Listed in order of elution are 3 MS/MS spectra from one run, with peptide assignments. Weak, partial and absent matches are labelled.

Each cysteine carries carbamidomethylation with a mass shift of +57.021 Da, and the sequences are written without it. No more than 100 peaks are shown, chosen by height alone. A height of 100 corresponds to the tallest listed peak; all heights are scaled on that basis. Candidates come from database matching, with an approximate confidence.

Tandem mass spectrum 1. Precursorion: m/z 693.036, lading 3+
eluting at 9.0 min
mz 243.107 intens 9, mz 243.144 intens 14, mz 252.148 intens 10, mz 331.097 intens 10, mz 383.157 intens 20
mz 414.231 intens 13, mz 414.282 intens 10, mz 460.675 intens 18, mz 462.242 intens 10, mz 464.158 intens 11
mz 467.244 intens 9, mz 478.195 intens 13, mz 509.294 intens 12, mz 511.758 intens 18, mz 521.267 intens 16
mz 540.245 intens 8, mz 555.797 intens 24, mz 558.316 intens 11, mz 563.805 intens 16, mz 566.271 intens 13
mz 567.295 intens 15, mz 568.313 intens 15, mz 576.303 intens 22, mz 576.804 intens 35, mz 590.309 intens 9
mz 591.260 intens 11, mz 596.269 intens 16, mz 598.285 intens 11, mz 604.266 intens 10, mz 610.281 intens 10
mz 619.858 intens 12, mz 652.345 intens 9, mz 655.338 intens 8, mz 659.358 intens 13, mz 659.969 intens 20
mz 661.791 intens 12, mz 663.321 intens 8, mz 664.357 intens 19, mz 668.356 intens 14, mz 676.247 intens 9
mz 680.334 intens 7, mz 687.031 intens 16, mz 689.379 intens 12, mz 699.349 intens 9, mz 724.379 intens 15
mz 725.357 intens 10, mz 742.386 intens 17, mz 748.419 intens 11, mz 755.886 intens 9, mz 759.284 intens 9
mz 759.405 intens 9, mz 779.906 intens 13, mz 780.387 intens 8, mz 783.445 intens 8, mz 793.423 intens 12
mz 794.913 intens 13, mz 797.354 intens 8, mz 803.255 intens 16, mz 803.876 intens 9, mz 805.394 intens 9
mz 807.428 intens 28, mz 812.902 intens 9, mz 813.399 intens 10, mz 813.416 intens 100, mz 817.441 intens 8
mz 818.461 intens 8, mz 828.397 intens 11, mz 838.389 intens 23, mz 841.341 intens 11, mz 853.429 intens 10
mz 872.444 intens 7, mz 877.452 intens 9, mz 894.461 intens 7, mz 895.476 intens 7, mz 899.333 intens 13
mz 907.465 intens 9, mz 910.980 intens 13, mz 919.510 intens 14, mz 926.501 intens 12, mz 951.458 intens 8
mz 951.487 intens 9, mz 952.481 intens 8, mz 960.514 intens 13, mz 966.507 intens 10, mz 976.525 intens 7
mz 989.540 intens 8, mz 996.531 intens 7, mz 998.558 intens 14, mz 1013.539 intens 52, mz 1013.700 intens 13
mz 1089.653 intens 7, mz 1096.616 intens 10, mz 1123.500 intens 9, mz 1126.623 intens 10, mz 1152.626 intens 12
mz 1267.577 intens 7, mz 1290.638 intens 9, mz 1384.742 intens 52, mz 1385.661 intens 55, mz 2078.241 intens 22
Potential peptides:
1. SAVADKHELLSLASSNHLGK, 0.90
Peak assignments: 813.416 (y8), 1013.539 (y10), 838.389 (b8), 576.303 (b11^2), 742.386 (y7), 687.031 (prec-18^3), 563.805 (y11^2), 568.313 (y5), 567.295 (b11-18^2), 724.379 (y7-18), 668.356 (b13^2), 659.358 (b13-18^2), 414.231 (int(VADK)), 926.501 (y9), 725.357 (y7-17), 1126.623 (y11), 467.244 (b9-18^2), 951.487 (b9), 655.338 (y6), 817.441 (y15^2), 872.444 (b17-17^2)

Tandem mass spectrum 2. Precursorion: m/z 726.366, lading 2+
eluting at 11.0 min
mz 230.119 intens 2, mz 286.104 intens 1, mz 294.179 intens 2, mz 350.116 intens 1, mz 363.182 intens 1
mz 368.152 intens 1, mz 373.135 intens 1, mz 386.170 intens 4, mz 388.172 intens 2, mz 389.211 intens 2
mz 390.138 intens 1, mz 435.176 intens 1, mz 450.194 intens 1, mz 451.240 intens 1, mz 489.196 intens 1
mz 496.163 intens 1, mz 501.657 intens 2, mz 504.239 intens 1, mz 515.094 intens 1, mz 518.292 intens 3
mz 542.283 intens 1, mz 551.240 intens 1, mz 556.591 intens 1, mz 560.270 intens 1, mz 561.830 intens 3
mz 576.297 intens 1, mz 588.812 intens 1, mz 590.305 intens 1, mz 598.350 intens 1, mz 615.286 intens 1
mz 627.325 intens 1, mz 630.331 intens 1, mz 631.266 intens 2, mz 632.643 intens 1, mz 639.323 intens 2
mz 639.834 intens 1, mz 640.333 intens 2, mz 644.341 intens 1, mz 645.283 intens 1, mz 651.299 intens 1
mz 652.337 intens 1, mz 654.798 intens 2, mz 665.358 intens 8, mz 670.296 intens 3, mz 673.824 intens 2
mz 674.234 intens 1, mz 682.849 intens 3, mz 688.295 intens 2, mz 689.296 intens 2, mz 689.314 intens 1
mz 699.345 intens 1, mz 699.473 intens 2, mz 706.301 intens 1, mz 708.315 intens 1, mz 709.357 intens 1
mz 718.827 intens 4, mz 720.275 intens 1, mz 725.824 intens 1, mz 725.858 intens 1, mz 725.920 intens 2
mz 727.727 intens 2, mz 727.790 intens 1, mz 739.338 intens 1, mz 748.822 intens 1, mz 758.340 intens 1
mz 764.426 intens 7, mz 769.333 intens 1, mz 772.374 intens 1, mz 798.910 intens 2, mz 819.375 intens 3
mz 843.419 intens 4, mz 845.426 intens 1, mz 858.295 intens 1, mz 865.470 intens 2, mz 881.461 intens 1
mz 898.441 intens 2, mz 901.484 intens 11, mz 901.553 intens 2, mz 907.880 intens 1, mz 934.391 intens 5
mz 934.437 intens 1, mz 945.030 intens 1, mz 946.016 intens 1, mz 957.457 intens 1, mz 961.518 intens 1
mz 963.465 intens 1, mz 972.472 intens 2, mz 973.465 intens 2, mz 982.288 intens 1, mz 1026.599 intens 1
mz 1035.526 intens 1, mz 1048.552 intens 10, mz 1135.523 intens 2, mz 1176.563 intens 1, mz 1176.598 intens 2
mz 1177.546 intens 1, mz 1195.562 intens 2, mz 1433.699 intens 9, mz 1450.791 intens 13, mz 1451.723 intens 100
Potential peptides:
1. SSTQFHVFELTR, 0.99
Peak assignments: 1451.723 (prec), 901.484 (y7), 1048.552 (y8), 665.358 (y5), 764.426 (y6), 386.170 (b4-18), 518.292 (y4), 670.296 (b6-18), 682.849 (y11^2), 688.295 (b6), 689.296 (b6+i), 1176.598 (y9), 639.323 (y10^2), 588.812 (y9^2), 934.437 (b8), 551.240 (b5), 451.240 (y7^2), 1176.563 (b10), 630.331 (y10-18^2)

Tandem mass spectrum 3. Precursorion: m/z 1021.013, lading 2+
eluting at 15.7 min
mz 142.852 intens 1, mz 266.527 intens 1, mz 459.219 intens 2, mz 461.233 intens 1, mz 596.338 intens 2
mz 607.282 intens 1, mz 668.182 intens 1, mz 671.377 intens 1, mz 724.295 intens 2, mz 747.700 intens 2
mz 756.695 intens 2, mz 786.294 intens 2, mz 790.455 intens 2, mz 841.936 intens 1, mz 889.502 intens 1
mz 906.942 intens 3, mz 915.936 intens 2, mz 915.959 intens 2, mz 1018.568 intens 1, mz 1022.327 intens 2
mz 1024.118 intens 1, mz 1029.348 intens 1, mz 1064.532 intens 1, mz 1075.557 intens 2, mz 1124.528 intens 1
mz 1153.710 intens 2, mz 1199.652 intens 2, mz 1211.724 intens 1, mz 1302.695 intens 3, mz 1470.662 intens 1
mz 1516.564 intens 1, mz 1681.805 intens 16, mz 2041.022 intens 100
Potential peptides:
1. IVFPVDFVTGDKFDENAK, 0.60
2. something else, 0.40
Peak assignments: 2041.022 (prec), 1681.805 (y15), 1124.528 (y10), 1018.568 (b9), 461.233 (y4), 671.377 (b6)

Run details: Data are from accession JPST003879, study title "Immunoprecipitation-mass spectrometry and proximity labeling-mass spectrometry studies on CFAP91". The sample under study is from Mus musculus. Sample conditions: method: nanoLC-MS/MS, timsTOF Pro. Protease for the digest: trypsin.